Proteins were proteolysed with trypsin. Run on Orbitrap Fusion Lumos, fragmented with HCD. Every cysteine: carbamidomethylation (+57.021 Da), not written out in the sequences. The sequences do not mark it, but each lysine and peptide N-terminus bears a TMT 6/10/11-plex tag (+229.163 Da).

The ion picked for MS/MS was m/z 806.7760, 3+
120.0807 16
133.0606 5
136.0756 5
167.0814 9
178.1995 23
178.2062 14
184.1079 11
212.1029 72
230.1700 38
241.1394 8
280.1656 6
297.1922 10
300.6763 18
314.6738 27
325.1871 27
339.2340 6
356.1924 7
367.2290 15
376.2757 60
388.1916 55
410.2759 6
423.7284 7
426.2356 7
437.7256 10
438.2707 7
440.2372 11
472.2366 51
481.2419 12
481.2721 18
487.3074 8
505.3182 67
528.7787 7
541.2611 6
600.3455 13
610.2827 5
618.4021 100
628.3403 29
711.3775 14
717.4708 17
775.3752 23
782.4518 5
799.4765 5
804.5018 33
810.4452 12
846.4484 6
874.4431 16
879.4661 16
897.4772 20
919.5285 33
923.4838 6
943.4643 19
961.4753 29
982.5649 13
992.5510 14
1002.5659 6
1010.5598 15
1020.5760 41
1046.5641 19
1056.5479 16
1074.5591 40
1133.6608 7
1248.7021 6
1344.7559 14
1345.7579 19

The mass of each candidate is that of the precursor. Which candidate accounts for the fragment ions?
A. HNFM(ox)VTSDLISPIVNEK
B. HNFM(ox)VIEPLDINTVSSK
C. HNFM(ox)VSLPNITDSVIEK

Select C (HNFM(ox)VSLPNITDSVIEK). Matched ions (b and y): 11 for A, 10 for B and 21 for C.

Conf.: 99%
Peak assignments:
- 376.28: y1
- 505.32: y2
- 618.40: y3
- 717.47: y4
- 804.50: y5
- 919.53: y6
- 1020.58: y7
- 1133.66: y8
- 1344.76: y10
- 367.23: b1
- 481.27: b2
- 241.14: b2++
- 628.34: b3
- 314.67: b3++
- 775.38: b4
- 388.19: b4++
- 874.44: b5
- 437.73: b5++
- 961.48: b6
- 481.24: b6++
- 1074.56: b7
- 487.31: y2-H2O
- 1002.57: y7-H2O
- 711.38: b4-CH4SO
- 810.45: b5-CH4SO
- 897.48: b6-CH4SO
- 943.46: b6-H2O
- 472.24: b6-H2O++
- 1010.56: b7-CH4SO
- 1056.55: b7-H2O
- 528.78: b7-H2O++
- 339.23: a1
- 600.35: a3
- 846.45: a5
- 1046.56: a7
- 184.11: PN-CO internal
- 212.10: PN internal
- 325.19: LPN internal
- 426.24: PNIT internal
- 438.27: LPNI internal
- 541.26: PNITD internal
- 120.08: Imm-F
- 230.17: tag ion
- 1345.76: y10 iso1